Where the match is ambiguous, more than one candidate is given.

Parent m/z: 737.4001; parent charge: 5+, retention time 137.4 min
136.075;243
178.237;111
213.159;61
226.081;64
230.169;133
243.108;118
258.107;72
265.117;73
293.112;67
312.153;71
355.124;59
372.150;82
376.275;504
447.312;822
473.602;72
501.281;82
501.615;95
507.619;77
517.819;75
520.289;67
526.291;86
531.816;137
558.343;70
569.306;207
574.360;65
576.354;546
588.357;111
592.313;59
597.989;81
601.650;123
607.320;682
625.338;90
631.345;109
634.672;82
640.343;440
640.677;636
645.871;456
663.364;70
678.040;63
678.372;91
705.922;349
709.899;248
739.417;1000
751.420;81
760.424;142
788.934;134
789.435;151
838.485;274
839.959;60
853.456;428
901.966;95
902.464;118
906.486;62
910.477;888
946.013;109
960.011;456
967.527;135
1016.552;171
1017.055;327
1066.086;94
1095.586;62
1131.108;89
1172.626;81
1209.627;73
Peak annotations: y1 +K[+229.1629] 376.275, y2 +A 447.312, y3 +E 576.354, y4 +Y 739.417, y5 +V 838.485, y6 +E 967.527, y7 +Q 1095.586, y8 +N 1209.627, b7²⁺ 531.816, b8²⁺ +I 588.357, b9²⁺ +D 645.871, b10²⁺ +Q 709.899, b10³⁺ 473.602, b11²⁺ +T 760.424, b12²⁺ +G 788.934, b12³⁺ 526.291, b13²⁺ +E 853.456, b13³⁺ 569.306, b14²⁺ +N 910.477, b14³⁺ 607.320, b15²⁺ +V 960.011, b15³⁺ 640.343, b16²⁺ +L 1016.552, b16³⁺ 678.040, b17²⁺ +V 1066.086, y3-H2O 558.343, b11-H2O²⁺ 751.420, b14-NH3²⁺ 901.966, b19-NH3²⁺ 1172.626, internal VL 213.159, internal NQ 243.108, internal QE 258.107, internal YE-CO 265.117, internal YE 293.112, internal NQE 372.150, immonium Y 136.075, cleaved tag 230.169, b15³⁺ M+1 640.677, b16³⁺ M+1 678.372, b12²⁺ M+1 789.435, b14-NH3²⁺ M+1 902.464, b16²⁺ M+1 1017.055
Best hit: [+229.1629]-LERPVTHIDQTGENVLVETLNQEVYEAK[+229.1629]
Confidence: 99%
Modifications: a TMT 6/10/11-plex tag on the N-terminus and a TMT 6/10/11-plex tag on K28
Molecular formula: C156[13C]8H266N40[15N]2O53
Calculated monoisotopic mass: 3681.9619 Da
Error: +0.6 ppm
Intensity explained: 84%
Bond coverage: 19 of 27
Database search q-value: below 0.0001
From protein: Amine oxidase (MAOB, A0ABI7VS46)
Position in protein: 233-260
Organism: Felis catus
Order not fixed by the main ion series: L1-H7, E18-L20

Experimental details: This sample is of Felis catus origin. Conditions of this sample: material: kidney cortex. The digesting enzyme was trypsin. The measurements were made on Orbitrap Fusion Lumos.